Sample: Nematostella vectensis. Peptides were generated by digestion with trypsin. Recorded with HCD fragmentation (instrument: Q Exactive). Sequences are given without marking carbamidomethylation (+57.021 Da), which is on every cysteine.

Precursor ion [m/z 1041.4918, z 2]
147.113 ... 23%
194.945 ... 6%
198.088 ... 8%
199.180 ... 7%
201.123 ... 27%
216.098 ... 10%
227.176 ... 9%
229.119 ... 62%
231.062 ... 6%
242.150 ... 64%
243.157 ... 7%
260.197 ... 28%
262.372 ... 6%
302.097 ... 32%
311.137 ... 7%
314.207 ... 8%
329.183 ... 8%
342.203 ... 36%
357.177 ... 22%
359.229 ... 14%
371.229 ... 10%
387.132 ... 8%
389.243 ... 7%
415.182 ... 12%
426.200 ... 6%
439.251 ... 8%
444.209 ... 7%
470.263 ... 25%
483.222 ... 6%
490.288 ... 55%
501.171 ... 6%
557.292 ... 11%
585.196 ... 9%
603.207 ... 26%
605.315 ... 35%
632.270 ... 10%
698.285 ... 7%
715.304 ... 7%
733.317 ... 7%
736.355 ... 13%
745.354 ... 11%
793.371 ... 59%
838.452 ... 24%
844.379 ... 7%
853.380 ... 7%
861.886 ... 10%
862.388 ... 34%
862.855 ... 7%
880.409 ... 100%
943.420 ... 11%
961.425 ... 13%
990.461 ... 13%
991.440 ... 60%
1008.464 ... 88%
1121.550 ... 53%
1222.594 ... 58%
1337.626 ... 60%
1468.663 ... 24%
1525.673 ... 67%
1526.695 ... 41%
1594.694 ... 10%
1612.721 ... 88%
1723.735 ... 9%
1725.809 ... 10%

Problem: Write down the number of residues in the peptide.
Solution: It contains 19 residues.

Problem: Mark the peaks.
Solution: y1 +K 147.113; y2 +L 260.197; y3 +E 389.243; y4 +T 490.288; y5 +D 605.315; y6 +M 736.355; y7 +G 793.371; y8 +S 880.409; y9 +Q 1008.464; y10 +I 1121.550; y11 +T 1222.594; y12 +D 1337.626; y13 +M 1468.663; y15 +SG 1612.721; b2 +LD 229.119; b3 +I 342.203; b4 +Q 470.263; b5 +S 557.292; b7 +GM 745.354; b9 +DT 961.425; y3-H2O 371.229; y9-H2O 990.461; y9-NH3 991.440; y16-H2O^2+ 861.886; b9-H2O 943.420; a2 201.123; a3 314.207; QS-H2O internal 198.088; QS internal 216.098; IQ internal 242.150; IQS internal 329.183; DIQ internal 357.177; DIQS internal 444.209

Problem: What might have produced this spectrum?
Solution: LDIQSGMDTIQSGMDTELK (firm)

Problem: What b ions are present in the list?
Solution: b2, b3, b4, b5, b7 and b9.